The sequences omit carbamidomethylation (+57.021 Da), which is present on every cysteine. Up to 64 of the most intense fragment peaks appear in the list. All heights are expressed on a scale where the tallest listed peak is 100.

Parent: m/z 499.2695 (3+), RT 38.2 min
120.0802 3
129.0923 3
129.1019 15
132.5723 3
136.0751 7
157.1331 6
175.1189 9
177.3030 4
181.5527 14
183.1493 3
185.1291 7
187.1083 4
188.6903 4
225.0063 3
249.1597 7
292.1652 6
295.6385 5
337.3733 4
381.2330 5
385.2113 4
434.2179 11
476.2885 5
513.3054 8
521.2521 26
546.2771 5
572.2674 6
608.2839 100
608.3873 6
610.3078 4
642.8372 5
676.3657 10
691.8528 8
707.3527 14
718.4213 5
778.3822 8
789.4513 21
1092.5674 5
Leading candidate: IYKALEAVSSCVR (confident, 99%)
Modifications: only the fixed ones | Calculated mass: 1494.7864 Da | Cleavages seen: 9 of 12 | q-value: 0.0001 | Observed mass: 1494.787 Da
Fragment assignments:
m/z 608.28: y5
m/z 521.25: y4
m/z 789.45: b7
m/z 707.35: y6
m/z 434.22: y3
m/z 175.12: y1
m/z 778.38: y7
m/z 691.85: y12^2
m/z 136.08: immonium Y
m/z 249.16: a2
m/z 185.13: int AL
m/z 157.13: int AL-CO
m/z 292.17: int YK
m/z 718.42: b6
m/z 476.29: b4
m/z 295.64: y5-H2O^2
m/z 546.28: y10^2
m/z 385.21: int ALEA
m/z 187.11: int VS

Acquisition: The sample derives from Homo sapiens. Sample conditions: strain: HAP1; material: cells; genotype: ADO knockout, transfected with JUNB-FLAG plasmid; health: chronic myelogenous leukemia derived cell line; treatment: non-targeting control siRNA; dose: 25 nM siRNA; medium: IMDM; extract: JUNB-FLAG immunoprecipitation (Flag-Trap), Arg-C digest. MS2 spectra: HCD, acquired on Orbitrap Eclipse.